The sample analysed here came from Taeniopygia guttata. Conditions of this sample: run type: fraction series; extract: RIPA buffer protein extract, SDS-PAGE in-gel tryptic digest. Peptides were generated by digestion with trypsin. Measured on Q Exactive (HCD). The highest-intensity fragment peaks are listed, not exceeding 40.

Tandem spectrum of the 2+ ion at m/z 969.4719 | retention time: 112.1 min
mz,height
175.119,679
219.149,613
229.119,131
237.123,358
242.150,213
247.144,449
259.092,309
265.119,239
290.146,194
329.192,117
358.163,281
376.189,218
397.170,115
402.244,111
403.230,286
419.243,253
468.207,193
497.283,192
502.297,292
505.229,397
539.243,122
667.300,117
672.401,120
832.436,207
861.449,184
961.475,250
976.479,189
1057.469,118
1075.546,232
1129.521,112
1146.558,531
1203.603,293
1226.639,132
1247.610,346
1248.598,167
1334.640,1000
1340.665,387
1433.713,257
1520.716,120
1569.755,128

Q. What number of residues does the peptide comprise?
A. The peptide has 17 residues.

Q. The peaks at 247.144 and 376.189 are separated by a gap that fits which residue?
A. Subtraction gives 129.045, which matches the residue mass of glutamate (E) (129.043).

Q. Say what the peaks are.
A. 175.119 [y1]; 219.149 [a2]; 229.119 [internal VE]; 247.144 [b2]; 259.092 [internal EE]; 290.146 [y2]; 358.163 [internal VEE]; 376.189 [b3]; 403.230 [y3]; 502.297 [y4]; 505.229 [b4]; 672.401 [y6]; 832.436 [y7]; 961.475 [y8]; 1129.521 [y10-NH3]; 1146.558 [y10]; 1247.610 [y11]; 1334.640 [y12]; 1433.713 [y13]

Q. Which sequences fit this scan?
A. FVEEVSTGQEC[+57.0215]GIVLDR
Certainty: 0.99

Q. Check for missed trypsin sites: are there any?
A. None present.

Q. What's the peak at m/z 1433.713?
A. m/z 1433.713 = y13; the last 13 residues (VSTGQECGIVLDR), charge 1+.

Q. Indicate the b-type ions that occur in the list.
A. b2, b3 and b4.